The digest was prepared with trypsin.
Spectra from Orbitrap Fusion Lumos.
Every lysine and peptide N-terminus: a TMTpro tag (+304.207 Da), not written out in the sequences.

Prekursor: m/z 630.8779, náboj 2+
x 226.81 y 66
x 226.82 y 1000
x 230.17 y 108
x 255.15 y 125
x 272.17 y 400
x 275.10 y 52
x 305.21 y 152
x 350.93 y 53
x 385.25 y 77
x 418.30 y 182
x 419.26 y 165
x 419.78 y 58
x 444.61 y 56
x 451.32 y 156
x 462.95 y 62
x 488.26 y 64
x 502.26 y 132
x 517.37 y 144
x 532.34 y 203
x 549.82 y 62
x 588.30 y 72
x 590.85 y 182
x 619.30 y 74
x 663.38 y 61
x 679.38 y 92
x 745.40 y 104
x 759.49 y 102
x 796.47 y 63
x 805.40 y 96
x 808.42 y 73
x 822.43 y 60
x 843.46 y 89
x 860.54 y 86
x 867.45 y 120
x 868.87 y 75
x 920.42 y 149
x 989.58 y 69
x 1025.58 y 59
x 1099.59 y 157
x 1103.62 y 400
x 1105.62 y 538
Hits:
- IVLETEPR (very strong, 98%)
Modified residues: only the fixed ones | Calculated monoisotopic mass: 1259.7410 Da | Mass error: +0.2 ppm | Matched intensity: 25% | Backbone bonds with an ion: 5 of 7 | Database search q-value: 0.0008 | Order not fixed by the main ion series: L3-E4, P7-R8
Interpreted peaks:
* 272.17 = y2
* 502.26 = y4
* 843.46 = y7
* 418.30 = b1
* 517.37 = b2
* 759.49 = b4
* 860.54 = b5
* 989.58 = b6
* 255.15 = y2-NH3
* 305.21 = whole tag
Likely interfering peptide: NLM[Oxidation]EYDSVMNAQR/3 at m/z 630.97, with y4 488.26, b2 532.34, b3 679.38, y7 805.40, b4 808.42, y8 920.42